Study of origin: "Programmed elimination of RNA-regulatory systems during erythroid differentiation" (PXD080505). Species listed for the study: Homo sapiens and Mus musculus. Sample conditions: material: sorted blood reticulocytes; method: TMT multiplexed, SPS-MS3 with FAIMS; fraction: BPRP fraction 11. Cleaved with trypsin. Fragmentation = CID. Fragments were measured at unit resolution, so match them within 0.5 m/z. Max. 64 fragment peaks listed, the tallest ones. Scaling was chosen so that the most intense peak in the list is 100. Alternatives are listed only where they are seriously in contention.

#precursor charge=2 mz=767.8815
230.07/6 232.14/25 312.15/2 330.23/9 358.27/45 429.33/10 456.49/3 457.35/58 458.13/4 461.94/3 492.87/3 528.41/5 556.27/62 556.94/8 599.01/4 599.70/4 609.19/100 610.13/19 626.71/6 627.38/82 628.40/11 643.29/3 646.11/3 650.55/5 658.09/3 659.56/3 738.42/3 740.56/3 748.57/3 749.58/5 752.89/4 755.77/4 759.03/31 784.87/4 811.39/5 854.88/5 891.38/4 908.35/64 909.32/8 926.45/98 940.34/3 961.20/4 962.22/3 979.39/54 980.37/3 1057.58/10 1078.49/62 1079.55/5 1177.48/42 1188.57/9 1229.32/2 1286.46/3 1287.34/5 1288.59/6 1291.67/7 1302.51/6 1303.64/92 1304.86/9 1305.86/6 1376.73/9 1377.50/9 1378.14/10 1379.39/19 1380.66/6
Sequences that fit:
* (tmt)-QVVAPSDMMDGR	0.99
Elemental formula: C60[13C]4H108N17[15N]O21S2; Error: +0.1 ppm; Share of listed intensity explained: 82%; Cleavages seen: 8 of 11; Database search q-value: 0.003; Precursor neutral mass: 1533.748 Da; Termini: one end was not made by the enzyme; Order taken from the database: P5-D7, G11-R12
Identified fragments:
232.14	y2
330.23	a1
358.27	b1
429.33	a2
457.35	b2
528.41	a3
556.27	b3
609.19	y5
610.13	y5 isotope
627.38	b4
628.40	b4 isotope
759.03	p-H2O 2+
891.38	y8-NH3
908.35	y8
909.32	y8 isotope
926.45	b7
979.39	y9
980.37	y9 isotope
1057.58	b8
1078.49	y10
1079.55	y10 isotope
1177.48	y11
1188.57	b9
1303.64	b10